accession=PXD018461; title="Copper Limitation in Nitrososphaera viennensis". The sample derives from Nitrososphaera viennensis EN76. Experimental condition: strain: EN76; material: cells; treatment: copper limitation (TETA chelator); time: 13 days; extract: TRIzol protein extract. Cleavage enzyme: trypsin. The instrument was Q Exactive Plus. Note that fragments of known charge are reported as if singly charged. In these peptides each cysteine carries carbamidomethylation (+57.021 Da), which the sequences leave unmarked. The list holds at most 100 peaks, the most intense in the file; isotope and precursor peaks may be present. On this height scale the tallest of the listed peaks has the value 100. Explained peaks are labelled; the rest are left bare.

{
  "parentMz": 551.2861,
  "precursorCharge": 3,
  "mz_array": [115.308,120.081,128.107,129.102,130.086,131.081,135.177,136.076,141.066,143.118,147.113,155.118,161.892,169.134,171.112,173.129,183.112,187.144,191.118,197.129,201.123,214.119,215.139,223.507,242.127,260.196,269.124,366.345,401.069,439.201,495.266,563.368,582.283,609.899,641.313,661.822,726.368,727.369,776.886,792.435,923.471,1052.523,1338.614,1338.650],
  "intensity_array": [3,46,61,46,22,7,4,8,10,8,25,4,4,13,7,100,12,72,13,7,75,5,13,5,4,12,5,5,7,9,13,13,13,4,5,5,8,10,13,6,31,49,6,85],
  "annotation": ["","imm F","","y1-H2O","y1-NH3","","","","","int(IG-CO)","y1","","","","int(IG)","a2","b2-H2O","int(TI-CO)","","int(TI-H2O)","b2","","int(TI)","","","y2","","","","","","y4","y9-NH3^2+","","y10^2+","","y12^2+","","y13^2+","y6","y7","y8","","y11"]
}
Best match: VTIGTQEMNDRFLK [99%]
Mass error: -2.1 ppm | Intensity explained: 77% | Backbone bonds with an ion: 10 of 13 | Protein match: Histidinol-phosphate aminotransferase (hisC, A0A060HT08) | Residues: 343-356 | Observed mass: 1650.836 Da | Residues whose order the peaks leave open: T5-Q6, N9-D10, R11-F12